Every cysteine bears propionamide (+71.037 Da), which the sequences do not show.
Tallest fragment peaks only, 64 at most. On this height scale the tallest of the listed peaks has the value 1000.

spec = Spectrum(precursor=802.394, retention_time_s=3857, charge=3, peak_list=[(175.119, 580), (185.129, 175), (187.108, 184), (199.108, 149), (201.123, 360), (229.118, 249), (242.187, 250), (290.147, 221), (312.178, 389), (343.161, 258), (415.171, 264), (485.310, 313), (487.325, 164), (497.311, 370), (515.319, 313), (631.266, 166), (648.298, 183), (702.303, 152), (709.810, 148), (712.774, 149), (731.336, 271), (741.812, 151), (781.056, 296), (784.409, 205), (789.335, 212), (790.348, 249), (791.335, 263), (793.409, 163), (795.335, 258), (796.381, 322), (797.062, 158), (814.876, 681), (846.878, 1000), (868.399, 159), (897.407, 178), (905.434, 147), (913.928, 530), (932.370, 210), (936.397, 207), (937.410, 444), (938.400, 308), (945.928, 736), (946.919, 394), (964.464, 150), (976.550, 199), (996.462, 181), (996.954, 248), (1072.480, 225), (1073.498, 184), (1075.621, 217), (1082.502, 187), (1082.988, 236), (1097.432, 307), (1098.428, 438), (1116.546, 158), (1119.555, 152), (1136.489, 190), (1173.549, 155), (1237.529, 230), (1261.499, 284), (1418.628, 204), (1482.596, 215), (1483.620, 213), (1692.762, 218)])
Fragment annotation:
175.12  y1
290.15  y2
648.30  y5
795.34  y6
1136.49  y9
1237.53  y10
1482.60  y13
741.81  y13++
1692.76  y15
846.88  y15++
897.41  y16++
945.93  y17++
996.46  y18++
1082.50  y20++
242.19  b2
515.32  b5
631.27  y5-NH3
731.34  y6-CH4SO
868.40  y7-CH4SO
1072.48  y9-CH4SO
709.81  y13-CH4SO++
789.34  y14-H2O++
814.88  y15-CH4SO++
913.93  y17-CH4SO++
937.41  y17-NH3++
1073.50  y20-H2O++
497.31  b5-H2O
487.33  a5
781.06  precursor-CH4SO+++
796.38  precursor-H2O+++
Call: KLTATPTPLGGMTGFHM[+15.9949]QTEDR
Match probability: 98%
Molecular formula: C102H165N29O34S2 | Intensity explained: 54% | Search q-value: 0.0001 | Taxon: Homo sapiens | Order not fixed by the main ion series: K1-L2, T3-A4, P8-L9, G10-M12, G14-H16, Q18-E20

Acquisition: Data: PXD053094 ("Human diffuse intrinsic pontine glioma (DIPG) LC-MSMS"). The origin of the sample is Homo sapiens. Sample details: material: anti-Flag immunoprecipitate from whole-cell lysate; extract: Flag affinity pull-down, SDS-PAGE gel bands. Digested with trypsin. MS/MS on Q Exactive HF, fragmentation by HCD.